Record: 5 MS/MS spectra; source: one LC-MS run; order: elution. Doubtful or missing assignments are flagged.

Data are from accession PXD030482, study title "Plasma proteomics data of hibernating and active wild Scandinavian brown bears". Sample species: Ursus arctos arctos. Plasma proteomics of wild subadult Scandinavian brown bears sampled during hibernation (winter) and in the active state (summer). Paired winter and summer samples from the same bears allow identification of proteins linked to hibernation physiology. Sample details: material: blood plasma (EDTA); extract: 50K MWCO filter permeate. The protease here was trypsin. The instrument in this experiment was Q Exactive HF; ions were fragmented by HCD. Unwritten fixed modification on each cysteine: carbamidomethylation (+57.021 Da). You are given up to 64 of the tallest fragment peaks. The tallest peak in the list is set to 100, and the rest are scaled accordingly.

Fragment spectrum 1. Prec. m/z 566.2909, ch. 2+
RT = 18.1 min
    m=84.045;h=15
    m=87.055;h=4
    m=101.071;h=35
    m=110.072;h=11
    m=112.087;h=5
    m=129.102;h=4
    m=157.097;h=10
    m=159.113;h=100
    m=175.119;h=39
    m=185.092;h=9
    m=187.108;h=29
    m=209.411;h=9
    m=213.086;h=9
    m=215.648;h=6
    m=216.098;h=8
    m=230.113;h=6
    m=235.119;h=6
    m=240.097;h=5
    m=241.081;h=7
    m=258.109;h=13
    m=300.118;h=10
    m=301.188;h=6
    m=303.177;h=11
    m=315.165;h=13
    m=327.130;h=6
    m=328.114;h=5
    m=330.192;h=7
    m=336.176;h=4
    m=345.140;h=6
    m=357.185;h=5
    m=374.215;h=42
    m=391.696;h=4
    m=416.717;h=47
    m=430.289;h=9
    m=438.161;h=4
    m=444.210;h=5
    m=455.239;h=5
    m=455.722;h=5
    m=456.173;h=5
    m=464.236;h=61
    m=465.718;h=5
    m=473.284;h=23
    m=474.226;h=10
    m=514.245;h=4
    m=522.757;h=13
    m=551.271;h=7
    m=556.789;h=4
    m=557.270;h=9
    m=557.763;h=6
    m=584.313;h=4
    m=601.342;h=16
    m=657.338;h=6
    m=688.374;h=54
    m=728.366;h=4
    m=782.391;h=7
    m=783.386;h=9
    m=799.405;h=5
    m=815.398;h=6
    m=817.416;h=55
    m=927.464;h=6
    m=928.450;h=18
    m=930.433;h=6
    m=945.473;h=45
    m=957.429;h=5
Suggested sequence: SVQESQVAQR
Confidence: 0.99
Modified residues: none | Molecular formula: C45H78N16O18 | Protein match: Apolipoprotein C-III (APOC3, A0A452S109) | Protein positions: 49-58 | Cleavage: one end was not made by the enzyme
Labelled peaks: 84.045 is E-H2O immonium; 101.071 is Q immonium; 112.087 is R-NH3 immonium; 159.113 is a2; 175.119 is y1; 187.108 is b2; 216.098 is internal-SQ; 230.113 is internal-QE-CO; 240.097 is internal-QE-H2O; 258.109 is internal-QE; 303.177 is y2; 315.165 is b3; 327.130 is internal-QES-H2O; 336.176 is y6-NH3(2+); 345.140 is internal-QES; 357.185 is y3-NH3; 374.215 is y3; 444.210 is b4; 464.236 is y8-H2O(2+); 473.284 is y4; 584.313 is y5-NH3; 601.342 is y5; 688.374 is y6; 799.405 is y7-H2O; 817.416 is y7; 927.464 is y8-H2O; 928.450 is y8-NH3; 945.473 is y8

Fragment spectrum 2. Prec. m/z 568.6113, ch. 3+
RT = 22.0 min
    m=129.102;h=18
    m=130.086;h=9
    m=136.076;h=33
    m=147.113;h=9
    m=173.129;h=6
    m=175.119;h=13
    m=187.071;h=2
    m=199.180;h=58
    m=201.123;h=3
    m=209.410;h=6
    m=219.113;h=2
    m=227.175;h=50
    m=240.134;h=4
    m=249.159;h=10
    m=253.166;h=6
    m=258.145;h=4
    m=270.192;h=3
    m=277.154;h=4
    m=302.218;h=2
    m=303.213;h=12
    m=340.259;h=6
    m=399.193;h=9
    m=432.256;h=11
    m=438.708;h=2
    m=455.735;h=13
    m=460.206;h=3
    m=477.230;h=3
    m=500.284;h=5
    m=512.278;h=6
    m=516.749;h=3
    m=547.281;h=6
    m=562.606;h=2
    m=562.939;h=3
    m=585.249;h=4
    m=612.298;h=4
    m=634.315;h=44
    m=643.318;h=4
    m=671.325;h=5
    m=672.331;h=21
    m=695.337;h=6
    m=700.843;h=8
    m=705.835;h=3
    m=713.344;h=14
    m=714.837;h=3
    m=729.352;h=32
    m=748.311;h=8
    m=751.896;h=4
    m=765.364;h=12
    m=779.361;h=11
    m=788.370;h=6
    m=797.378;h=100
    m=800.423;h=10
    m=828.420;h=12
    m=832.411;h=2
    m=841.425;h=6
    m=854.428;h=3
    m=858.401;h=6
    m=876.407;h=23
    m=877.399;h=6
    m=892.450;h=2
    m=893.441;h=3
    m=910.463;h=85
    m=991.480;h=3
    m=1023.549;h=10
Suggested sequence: none found

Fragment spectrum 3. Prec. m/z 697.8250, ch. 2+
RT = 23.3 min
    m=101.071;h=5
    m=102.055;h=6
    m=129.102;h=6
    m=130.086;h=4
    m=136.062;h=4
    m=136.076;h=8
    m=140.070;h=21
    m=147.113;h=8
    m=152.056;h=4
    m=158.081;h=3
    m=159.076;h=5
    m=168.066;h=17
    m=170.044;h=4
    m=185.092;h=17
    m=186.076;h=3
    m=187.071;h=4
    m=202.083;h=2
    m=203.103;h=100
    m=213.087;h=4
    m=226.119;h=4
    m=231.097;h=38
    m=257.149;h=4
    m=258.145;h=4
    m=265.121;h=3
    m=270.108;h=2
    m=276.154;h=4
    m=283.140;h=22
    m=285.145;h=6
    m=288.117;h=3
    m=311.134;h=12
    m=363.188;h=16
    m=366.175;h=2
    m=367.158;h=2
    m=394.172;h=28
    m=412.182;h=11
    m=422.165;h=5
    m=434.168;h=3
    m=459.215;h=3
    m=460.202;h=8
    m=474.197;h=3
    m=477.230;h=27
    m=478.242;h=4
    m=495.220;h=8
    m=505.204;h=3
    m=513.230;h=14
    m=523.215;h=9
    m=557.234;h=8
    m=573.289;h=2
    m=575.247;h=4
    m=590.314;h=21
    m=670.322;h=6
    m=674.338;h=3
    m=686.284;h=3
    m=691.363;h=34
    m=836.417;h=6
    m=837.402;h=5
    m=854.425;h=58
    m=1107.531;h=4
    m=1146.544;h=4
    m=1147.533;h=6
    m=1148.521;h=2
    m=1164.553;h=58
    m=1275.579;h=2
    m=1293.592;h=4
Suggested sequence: TEGD[Dehydrated]GVYTLNSEK
Confidence: 0.85
Modified residues: dehydration on D4 | Molecular formula: C59H91N15O24
Labelled peaks: 102.055 is E immonium; 129.102 is y1-H2O; 130.086 is y1-NH3; 136.076 is Y immonium; 147.113 is y1; 159.076 is internal-EG-CO; 187.071 is internal-EG; 202.083 is internal-NS; 203.103 is a2; 213.087 is b2-H2O; 231.097 is b2; 258.145 is y2-H2O; 270.108 is b3-H2O; 276.154 is y2; 288.117 is b3; 311.134 is internal-GD[Dehydrated]GV; 363.188 is y3; 459.215 is y4-H2O; 460.202 is y4-NH3; 477.230 is y4; 523.215 is b6-H2O; 573.289 is y5-NH3; 590.314 is y5; 674.338 is y6-NH3; 686.284 is b7-H2O; 691.363 is y6; 836.417 is y7-H2O; 837.402 is y7-NH3; 854.425 is y7; 1107.531 is y10; 1146.544 is y11-H2O; 1147.533 is y11-NH3; 1164.553 is y11; 1275.579 is y12-H2O; 1293.592 is y12

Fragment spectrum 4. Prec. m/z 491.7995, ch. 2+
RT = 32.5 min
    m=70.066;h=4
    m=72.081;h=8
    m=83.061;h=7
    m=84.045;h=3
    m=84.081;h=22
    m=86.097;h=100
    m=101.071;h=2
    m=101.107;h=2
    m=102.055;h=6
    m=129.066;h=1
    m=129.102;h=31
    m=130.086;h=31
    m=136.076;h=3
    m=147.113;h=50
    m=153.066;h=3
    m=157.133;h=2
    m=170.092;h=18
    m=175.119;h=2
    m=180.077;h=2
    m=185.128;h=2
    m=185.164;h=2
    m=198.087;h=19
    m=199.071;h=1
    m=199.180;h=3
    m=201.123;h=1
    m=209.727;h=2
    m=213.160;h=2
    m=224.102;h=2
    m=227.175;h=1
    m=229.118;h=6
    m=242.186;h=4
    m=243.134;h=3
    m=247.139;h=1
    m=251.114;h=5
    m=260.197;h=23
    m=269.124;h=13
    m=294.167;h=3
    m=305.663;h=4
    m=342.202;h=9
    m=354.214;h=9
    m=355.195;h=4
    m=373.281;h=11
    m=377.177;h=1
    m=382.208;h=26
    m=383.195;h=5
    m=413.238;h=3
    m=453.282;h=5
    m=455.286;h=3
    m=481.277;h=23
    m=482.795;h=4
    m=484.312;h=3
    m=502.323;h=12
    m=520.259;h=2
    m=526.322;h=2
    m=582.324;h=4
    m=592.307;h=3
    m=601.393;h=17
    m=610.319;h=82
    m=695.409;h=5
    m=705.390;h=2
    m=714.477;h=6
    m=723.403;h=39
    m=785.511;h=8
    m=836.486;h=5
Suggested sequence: QS[Dehydrated]ALVELLK
Confidence: 0.90
Modified residues: dehydration on S2 | Molecular formula: C45H79N11O13
Labelled peaks: 72.081 is V immonium; 84.045 is E-H2O immonium; 84.081 is K-NH3 immonium; 86.097 is L/I immonium; 101.071 is a1; 101.107 is K immonium; 102.055 is E immonium; 129.102 is y1-H2O; 130.086 is y1-NH3; 147.113 is y1; 157.133 is internal-AL-CO; 170.092 is a2; 180.077 is b2-H2O; 185.128 is internal-AL; 185.164 is internal-LV-CO; 198.087 is b2; 199.180 is internal-LL-CO; 201.123 is internal-VE-CO; 213.160 is internal-LV; 227.175 is internal-LL; 229.118 is internal-VE; 242.186 is y2-H2O; 243.134 is internal-EL; 251.114 is b3-H2O; 260.197 is y2; 269.124 is b3; 342.202 is internal-LVE; 354.214 is a4; 373.281 is y3; 382.208 is b4; 413.238 is internal-ALVE; 453.282 is a5; 455.286 is internal-LVEL; 481.277 is b5; 482.795 is precursor-H2O(2+); 484.312 is y4-H2O; 502.323 is y4; 582.324 is a6; 592.307 is b6-H2O; 601.393 is y5; 610.319 is b6; 695.409 is a7; 705.390 is b7-H2O; 714.477 is y6; 723.403 is b7; 785.511 is y7; 836.486 is b8

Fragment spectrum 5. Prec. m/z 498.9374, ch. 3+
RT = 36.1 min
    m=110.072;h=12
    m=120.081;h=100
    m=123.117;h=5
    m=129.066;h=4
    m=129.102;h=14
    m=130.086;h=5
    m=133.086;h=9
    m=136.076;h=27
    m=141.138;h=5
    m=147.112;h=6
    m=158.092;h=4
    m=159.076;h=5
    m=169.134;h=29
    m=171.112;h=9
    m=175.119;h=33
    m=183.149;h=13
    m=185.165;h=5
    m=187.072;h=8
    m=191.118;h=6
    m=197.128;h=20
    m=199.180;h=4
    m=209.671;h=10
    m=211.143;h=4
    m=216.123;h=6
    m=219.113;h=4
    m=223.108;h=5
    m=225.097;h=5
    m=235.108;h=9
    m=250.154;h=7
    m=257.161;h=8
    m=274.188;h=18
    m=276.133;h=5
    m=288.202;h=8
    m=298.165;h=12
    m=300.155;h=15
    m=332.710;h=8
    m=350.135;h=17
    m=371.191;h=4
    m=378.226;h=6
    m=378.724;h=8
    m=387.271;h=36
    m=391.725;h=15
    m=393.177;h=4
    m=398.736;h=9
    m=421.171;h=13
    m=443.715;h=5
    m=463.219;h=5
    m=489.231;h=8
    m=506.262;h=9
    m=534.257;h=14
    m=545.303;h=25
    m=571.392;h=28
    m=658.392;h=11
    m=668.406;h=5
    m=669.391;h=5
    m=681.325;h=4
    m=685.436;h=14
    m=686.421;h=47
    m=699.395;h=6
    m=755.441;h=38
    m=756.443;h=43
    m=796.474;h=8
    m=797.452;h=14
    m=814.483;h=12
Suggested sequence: LGEYAFQN[Deamidated]ALLVR
Confidence: 0.98
Modified residues: deamidation on N8 | Molecular formula: C69H107N17O20
Labelled peaks: 120.081 is F immonium; 136.076 is Y immonium; 158.092 is y1-NH3; 159.076 is internal-GE-CO; 171.112 is b2; 175.119 is y1; 187.072 is internal-GE; 191.118 is internal-AF-CO; 219.113 is internal-AF; 235.108 is internal-YA; 257.161 is y2-NH3; 274.188 is y2; 276.133 is internal-FQ; 300.155 is b3; 350.135 is internal-GEY; 387.271 is y3; 421.171 is internal-GEYA; 463.219 is b4; 506.262 is a5; 534.257 is b5; 571.392 is y5; 669.391 is y6-NH3; 681.325 is b6; 686.421 is y6; 797.452 is y7-NH3; 814.483 is y7